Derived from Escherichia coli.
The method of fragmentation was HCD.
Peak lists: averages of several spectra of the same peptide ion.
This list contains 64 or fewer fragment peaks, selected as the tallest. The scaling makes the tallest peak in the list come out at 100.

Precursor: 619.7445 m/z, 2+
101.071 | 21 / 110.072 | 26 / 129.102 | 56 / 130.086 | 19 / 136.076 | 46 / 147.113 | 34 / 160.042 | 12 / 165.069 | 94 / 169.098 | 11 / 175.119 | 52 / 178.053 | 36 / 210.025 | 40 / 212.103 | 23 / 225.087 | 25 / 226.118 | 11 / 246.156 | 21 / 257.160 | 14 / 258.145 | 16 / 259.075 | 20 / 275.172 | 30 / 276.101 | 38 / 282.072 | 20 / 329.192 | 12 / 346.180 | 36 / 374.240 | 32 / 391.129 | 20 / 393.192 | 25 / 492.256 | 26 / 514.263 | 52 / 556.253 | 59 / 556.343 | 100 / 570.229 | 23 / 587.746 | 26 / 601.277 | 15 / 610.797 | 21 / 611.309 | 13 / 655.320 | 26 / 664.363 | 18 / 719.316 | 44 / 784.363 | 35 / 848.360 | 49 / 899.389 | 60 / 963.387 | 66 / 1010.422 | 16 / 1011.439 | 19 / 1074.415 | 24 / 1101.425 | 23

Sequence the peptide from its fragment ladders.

The precursor appears at m/z 619.7445 with charge 2+; its neutral mass is 1237.474 Da.

Take water plus a proton (19.018) as the start and read the y series from the C-terminus:
y1 175.119: +156.101 = R
y2 246.156: +71.037 = A
y3 393.192: +147.036 = M(+15.99)
y4 556.253: +163.061 = Y
y5 719.316: +163.063 = Y
y6 848.360: +129.044 = E
y7 963.387: +115.027 = D
From the last y ion up to MH+: 275.09 = possibly M(+15.99) + Q (order not shown)

b series | from N-terminus | start H+ (1.007):
b2 276.101: +275.094 = possibly M(+15.99) + Q (order not shown)
b3 391.129: +115.028 = D

Reading, N- to C-terminus: [gap 275.094]DEYYM[Oxidation]AR (unresolved stretches are given as masses).

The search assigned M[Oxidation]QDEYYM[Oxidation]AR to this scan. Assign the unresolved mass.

M[Oxidation]Q accounts for the 275.094 gap (calc. 275.094).
Peptide mass: 1237.474 Da (calculated).

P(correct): 0.99
Labelled peaks:
y7	963.387
y7-CH4SO	899.389
y4	556.253
y1	175.119
y6	848.360
immonium Y	136.076
y5	719.316
b2	276.101
y6-CH4SO	784.363
parent-CH4SO(2+)	587.746
y4-CH4SO	492.256
y5-CH4SO	655.320
y3	393.192
y8-NH3	1074.415
b2-CH4SO	212.103
y2	246.156
immonium Q	101.071
b2-NH3	259.075
b3	391.129
y3-CH4SO	329.192